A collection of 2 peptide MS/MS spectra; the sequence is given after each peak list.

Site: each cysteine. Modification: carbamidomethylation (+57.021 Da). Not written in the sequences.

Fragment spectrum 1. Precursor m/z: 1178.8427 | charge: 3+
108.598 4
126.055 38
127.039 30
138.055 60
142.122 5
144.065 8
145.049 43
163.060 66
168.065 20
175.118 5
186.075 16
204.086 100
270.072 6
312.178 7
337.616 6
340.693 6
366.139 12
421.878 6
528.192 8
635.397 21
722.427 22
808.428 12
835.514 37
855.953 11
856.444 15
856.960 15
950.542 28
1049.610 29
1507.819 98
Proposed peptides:
- N(HexNAc2Hex10)GSSIVDLSPLIHR | 90%
Annotation: oxonium HexNAc = 204.086; Y0 = 1507.819; oxonium HexNAc fragment = 138.055; y7 = 835.514; y9 = 1049.610; y8 = 950.542; y6 = 722.427; y5 = 635.397; oxonium HexNAc-2H2O = 168.065; oxonium HexNAc-H2O = 186.075; oxonium HexHexNAc = 366.139; Y1^2 = 855.953; oxonium HexNAc fragment = 144.065; oxonium Hex2HexNAc = 528.192; y2 = 312.178; y1 = 175.118

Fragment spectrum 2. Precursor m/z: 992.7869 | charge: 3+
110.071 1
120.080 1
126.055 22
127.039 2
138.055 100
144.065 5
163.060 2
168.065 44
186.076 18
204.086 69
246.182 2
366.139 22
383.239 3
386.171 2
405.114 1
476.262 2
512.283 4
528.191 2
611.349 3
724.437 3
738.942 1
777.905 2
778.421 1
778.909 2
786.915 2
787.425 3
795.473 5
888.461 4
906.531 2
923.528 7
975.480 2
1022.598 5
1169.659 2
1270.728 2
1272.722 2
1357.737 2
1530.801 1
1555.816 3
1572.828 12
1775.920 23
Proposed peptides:
- TNSTFVQALVEHVK with an N-glycan of about 1404 Da, composition not settled | 90%
Annotation: oxonium HexNAc fragment = 138.055; oxonium HexNAc = 204.086; oxonium HexNAc-2H2O = 168.065; Y1 = 1775.920; oxonium HexHexNAc = 366.139; oxonium HexNAc-H2O = 186.076; Y0 = 1572.828; y8 = 923.528; oxonium HexNAc fragment = 144.065; y7 = 795.473; y9 = 1022.598; y4 = 512.283; Y1^2 = 888.461; y3 = 383.239; y6 = 724.437; y5 = 611.349; y12 = 1357.737; y10 = 1169.659; y11 = 1270.728; Y0^2 = 786.915; oxonium Hex2HexNAc = 528.191; y2 = 246.182; b4-H2O = 386.171; immonium F = 120.080; immonium H = 110.071

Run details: Proteolysis was carried out with trypsin. Instrument for these spectra: Orbitrap Fusion Lumos.